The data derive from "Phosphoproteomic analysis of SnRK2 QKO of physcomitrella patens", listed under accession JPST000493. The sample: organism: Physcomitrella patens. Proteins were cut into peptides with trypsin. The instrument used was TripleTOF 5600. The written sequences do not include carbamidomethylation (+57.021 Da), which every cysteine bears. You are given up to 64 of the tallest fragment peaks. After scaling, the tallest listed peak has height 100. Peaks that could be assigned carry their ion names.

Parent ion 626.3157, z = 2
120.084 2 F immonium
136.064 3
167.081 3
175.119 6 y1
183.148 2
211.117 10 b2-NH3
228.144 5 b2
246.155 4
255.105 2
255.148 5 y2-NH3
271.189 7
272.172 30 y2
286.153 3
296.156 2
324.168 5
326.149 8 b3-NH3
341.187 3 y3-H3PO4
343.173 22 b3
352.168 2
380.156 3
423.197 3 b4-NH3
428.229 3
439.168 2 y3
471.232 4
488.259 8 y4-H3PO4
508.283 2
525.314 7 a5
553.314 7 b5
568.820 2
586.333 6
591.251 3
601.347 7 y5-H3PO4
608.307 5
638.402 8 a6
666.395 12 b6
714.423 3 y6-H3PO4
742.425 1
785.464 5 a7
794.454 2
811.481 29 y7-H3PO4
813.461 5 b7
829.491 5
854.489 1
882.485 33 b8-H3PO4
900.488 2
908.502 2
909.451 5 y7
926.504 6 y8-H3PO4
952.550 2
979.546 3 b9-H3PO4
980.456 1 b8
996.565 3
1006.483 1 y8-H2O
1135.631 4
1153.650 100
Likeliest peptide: ARDPILFS(+79.97)PR
How sure: 0.99
Lower-ranked matches: nothing close
Mods: phosphorylation on S8; Precursor error: -0.3 ppm; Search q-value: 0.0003; Precursor neutral mass: 1250.617 Da